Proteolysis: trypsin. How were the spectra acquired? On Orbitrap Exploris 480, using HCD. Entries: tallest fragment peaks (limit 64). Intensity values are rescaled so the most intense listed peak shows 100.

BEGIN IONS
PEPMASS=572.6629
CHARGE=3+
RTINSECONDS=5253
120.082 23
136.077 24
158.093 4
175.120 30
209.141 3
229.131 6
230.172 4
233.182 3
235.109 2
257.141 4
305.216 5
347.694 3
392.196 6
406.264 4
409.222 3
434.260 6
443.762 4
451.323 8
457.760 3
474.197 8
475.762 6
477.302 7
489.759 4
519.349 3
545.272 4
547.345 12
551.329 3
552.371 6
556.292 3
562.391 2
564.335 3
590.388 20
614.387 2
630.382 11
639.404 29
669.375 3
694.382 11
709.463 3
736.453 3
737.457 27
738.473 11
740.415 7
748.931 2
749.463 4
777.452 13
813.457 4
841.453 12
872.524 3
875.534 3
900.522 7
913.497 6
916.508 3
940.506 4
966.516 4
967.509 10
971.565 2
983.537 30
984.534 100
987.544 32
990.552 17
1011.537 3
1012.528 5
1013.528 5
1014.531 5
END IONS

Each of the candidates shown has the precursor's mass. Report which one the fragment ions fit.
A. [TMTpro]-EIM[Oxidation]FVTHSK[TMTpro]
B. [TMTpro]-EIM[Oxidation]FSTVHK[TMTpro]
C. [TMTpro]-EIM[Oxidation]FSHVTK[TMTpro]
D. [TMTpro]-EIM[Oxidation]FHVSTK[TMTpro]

Option D, [TMTpro]-EIM[Oxidation]FHVSTK[TMTpro]. Count of matched b and y ions: 7 for A, 6 for B, 7 for C and 10 for D.

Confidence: firm, 99%
Peak annotations:
mz,ion
639.40,y3
120.08,F immonium
777.45,b4-CH4SO
547.35,b2
841.45,b4
694.38,b3
738.47,y4
630.38,b3-CH4SO
451.32,y1
434.26,b1
552.37,y2
305.22,intact tag
406.26,a1
489.76,b5 2+
813.46,a4
519.35,a2
875.53,y5
551.33,prec-CH4SO 3+